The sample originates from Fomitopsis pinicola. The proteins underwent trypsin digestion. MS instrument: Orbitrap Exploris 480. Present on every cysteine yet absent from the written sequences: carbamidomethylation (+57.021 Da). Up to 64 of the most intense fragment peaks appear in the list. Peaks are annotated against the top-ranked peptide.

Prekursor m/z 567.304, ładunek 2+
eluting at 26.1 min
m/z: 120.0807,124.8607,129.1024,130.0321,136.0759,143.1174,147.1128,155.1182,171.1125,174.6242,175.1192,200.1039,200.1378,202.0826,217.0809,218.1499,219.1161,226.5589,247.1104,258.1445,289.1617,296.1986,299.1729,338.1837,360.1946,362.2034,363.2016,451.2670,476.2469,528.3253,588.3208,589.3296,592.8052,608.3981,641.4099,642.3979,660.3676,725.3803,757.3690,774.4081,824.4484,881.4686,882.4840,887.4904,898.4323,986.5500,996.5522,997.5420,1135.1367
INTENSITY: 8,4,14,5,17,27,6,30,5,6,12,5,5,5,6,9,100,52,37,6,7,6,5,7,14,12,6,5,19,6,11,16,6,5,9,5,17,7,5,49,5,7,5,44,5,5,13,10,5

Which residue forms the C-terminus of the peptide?
It is lysine (K).

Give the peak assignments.
| m/z | ion |
|---|---|
| 147.1128 | y1 +K |
| 218.1499 | y2 +A |
| 362.2034 | y4 +SG |
| 476.2469 | y5 +N |
| 589.3296 | y6 +L |
| 660.3676 | y7 +A |
| 774.4081 | y8 +N |
| 887.4904 | y9 +I |
| 247.1104 | b2 +M[+15.9949]V |
| 360.1946 | b3 +I |
| 129.1024 | y1-H2O |
| 200.1378 | y2-H2O |
| 258.1445 | y3-NH3 |
| 296.1986 | b3-CH4SO |
| 219.1161 | a2 |
| 202.0826 | int(NS) |
| 299.1729 | int(INA) |

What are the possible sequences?
M[+15.9949]VINALNSGAK
Match confidence: 0.99

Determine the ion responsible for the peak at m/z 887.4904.
At m/z 887.4904: y9, corresponding to the last 9 residues (INALNSGAK), charge 1+.

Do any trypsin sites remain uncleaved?
No site was missed.